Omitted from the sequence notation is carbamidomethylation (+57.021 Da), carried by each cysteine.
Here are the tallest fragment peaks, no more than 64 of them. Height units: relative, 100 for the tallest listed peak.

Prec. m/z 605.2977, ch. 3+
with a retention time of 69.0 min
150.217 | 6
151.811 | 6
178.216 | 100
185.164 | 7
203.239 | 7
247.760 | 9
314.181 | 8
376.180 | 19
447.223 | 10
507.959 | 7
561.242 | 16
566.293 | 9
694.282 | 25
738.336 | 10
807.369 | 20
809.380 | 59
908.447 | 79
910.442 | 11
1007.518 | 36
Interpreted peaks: y2 376.180; y3 447.223; y5 694.282; y6 807.369; b5 566.293; b7 738.336; b8 809.380; b9 908.447; b10 1007.518; AK[GG] internal 314.181; SCAK[GG] internal 561.242
Candidates:
- DLSHIGDAVVISCAK[GG]D - 0.99
Elemental formula: C75H124N22O28S | Calculated monoisotopic mass: 1812.8676 Da | Bond coverage: 8 of 15 | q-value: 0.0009 | Protein match: Proliferating cell nuclear antigen (PCNA, P12004) | Protein's organism: Homo sapiens | Observed mass: 1812.871 Da

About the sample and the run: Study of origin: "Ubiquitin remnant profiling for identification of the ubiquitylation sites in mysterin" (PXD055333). Taxon: Homo sapiens. Recorded for this sample: strain: HEK293T; material: cells; genotype: mysterin RING finger and RZ finger mutant (H4014N/H4509A) overexpression; extract: K-ε-GG ubiquitin remnant peptide enrichment. The peptides result from digestion with trypsin. MS/MS on Orbitrap Fusion Lumos, fragmentation by HCD.